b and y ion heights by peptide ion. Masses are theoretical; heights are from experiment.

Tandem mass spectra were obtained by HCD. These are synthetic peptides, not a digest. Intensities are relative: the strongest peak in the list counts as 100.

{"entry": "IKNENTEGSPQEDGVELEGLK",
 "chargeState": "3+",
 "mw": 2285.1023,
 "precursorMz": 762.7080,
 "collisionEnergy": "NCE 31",
 "mass_to_charge": [147.113, 159.113, 242.186, 243.140, 260.197, 300.161, 317.218, 356.229, 446.261, 485.272, 487.233, 559.345, 599.315, 657.333, 664.310, 688.388, 700.362, 700.849, 750.334, 787.456, 829.405, 844.477, 886.427, 959.504, 973.458, 985.453, 1070.511, 1088.547, 1198.570, 1216.606, 1313.658, 1457.712],
 "abundance": [30, 3, 10, 7, 8, 9, 41, 5, 17, 6, 4, 26, 10, 100, 3, 53, 10, 5, 4, 12, 12, 62, 10, 68, 58, 3, 21, 77, 12, 17, 18, 4],
 "annotation": ["y1", "y3 2+", "b2", "b4 2+", "y2", "b5 2+", "y3", "b3", "y4", "b4", "b9 2+", "y5", "b5", "y12 2+", "b12 2+", "y6", "b6", "y13 2+", "b14 2+", "y7", "b7", "y8", "b8", "y9", "b9", "b18 2+", "b10", "y10", "b11", "y11", "y12", "y14"]}

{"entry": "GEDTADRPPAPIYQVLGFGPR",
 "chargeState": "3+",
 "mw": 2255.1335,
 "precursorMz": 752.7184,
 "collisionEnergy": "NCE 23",
 "mass_to_charge": [175.119, 187.071, 272.172, 302.098, 323.687, 329.193, 403.146, 421.686, 437.251, 470.212, 474.183, 476.262, 505.731, 518.782, 533.283, 554.257, 589.210, 610.799, 623.851, 646.367, 692.331, 745.311, 745.436, 756.360, 805.894, 834.473, 862.436, 873.494, 890.947, 891.986, 927.505, 964.481, 978.029, 992.992, 1010.454, 1035.542, 1036.557, 1149.641, 1220.591, 1246.694, 1317.731, 1383.654, 1511.713],
 "abundance": [1, 23, 7, 14, 1, 24, 15, 3, 4, 2, 10, 19, 13, 15, 98, 28, 3, 28, 52, 100, 32, 12, 51, 55, 60, 12, 22, 41, 8, 39, 39, 5, 24, 2, 52, 49, 64, 4, 27, 9, 1, 8, 2],
 "annotation": ["y1", "b2", "y2", "b3", "y6 2+", "y3", "b4", "b8 2+", "y8 2+", "b9 2+", "b5", "y4", "b10 2+", "y9 2+", "y5", "b11 2+", "b6", "b12 2+", "y11 2+", "y6", "b13 2+", "b7", "y7", "b14 2+", "b15 2+", "y15 2+", "b16 2+", "y8", "b17 2+", "y16 2+", "y17 2+", "b18 2+", "y18 2+", "b19 2+", "b10", "y19 2+", "y9", "y10", "b12", "y11", "y12", "b13", "b14"]}

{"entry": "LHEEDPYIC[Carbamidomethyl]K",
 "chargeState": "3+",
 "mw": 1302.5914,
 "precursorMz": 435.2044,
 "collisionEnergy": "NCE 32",
 "mass_to_charge": [147.113, 210.617, 251.150, 307.143, 312.635, 340.675, 361.161, 380.193, 420.228, 509.235, 579.250, 583.291, 624.262, 680.344, 721.315, 884.378],
 "abundance": [30, 4, 58, 100, 3, 28, 2, 30, 80, 20, 3, 43, 74, 17, 18, 3],
 "annotation": ["y1", "y3 2+", "b2", "y2", "b5 2+", "y5 2+", "b6 2+", "b3", "y3", "b4", "b9 2+", "y4", "b5", "y5", "b6", "b7"]}

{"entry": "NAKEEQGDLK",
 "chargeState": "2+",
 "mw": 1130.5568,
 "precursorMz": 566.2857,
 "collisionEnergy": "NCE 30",
 "mass_to_charge": [147.113, 186.087, 260.197, 314.182, 375.224, 432.245, 436.691, 443.225, 473.746, 509.264, 560.304, 572.267, 689.346, 700.326, 757.348, 818.389, 872.374, 946.484, 985.458, 1017.521],
 "abundance": [40, 20, 100, 7, 5, 9, 2, 13, 74, 57, 12, 9, 32, 5, 3, 93, 63, 52, 8, 8],
 "annotation": ["y1", "b2", "y2", "b3", "y3", "y4", "b8 2+", "b4", "y8 2+", "y9 2+", "y5", "b5", "y6", "b6", "b7", "y7", "b8", "y8", "b9", "y9"]}

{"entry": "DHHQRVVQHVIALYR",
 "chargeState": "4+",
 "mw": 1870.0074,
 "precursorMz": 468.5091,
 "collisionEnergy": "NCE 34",
 "mass_to_charge": [175.119, 253.093, 261.655, 318.197, 337.660, 338.182, 379.860, 387.194, 390.152, 412.883, 436.728, 451.266, 500.290, 500.757, 522.303, 540.314, 549.825, 566.306, 569.287, 618.821, 635.388, 734.456, 741.439, 872.449, 1000.507],
 "abundance": [63, 14, 2, 2, 5, 10, 6, 10, 3, 2, 12, 24, 2, 42, 96, 17, 2, 2, 26, 4, 100, 13, 2, 5, 21],
 "annotation": ["y1", "b2", "y4 2+", "y5 2+", "b5 2+", "y2", "b9 3+", "b6 2+", "b3", "b10 3+", "b7 2+", "y3", "y8 2+", "b8 2+", "y4", "y13 3+", "y9 2+", "b14 3+", "b9 2+", "b10 2+", "y5", "y6", "y12 2+", "b7", "b8"]}

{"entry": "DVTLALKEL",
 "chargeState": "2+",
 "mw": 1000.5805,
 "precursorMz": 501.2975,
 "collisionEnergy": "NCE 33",
 "mass_to_charge": [132.102, 215.103, 261.145, 287.184, 316.150, 343.726, 371.229, 389.239, 394.250, 429.234, 435.750, 500.271, 502.324, 573.361, 613.356, 686.445, 787.492, 870.493],
 "abundance": [21, 100, 5, 7, 61, 4, 19, 98, 2, 10, 2, 17, 46, 100, 3, 33, 53, 10],
 "annotation": ["y1", "b2", "y2", "y5 2+", "b3", "y6 2+", "b7 2+", "y3", "y7 2+", "b4", "b8 2+", "b5", "y4", "y5", "b6", "y6", "y7", "b8"]}

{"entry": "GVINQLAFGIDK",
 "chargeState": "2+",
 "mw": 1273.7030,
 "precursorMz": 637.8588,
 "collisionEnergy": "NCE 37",
 "mass_to_charge": [147.113, 157.097, 262.140, 270.181, 375.224, 384.224, 432.245, 512.283, 579.314, 650.351, 763.435, 891.493, 1005.536, 1118.620],
 "abundance": [27, 38, 100, 17, 21, 8, 91, 4, 82, 83, 43, 11, 25, 5],
 "annotation": ["y1", "b2", "y2", "b3", "y3", "b4", "y4", "b5", "y5", "y6", "y7", "y8", "y9", "y10"]}

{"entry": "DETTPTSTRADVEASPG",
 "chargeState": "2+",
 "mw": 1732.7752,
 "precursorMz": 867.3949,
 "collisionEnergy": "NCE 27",
 "mass_to_charge": [173.092, 245.077, 260.124, 346.124, 447.172, 460.204, 644.312, 702.318, 737.836, 781.352, 1089.517, 1175.517, 1274.586, 1287.618, 1388.665, 1403.629, 1474.666, 1561.698],
 "abundance": [100, 9, 20, 6, 3, 1, 2, 3, 3, 4, 2, 5, 5, 25, 2, 7, 12, 37],
 "annotation": ["y2", "b2", "y3", "b3", "b4", "y5", "y13 2+", "b13 2+", "b14 2+", "b15 2+", "y11", "b11", "b12", "y13", "y14", "b13", "b14", "b15"]}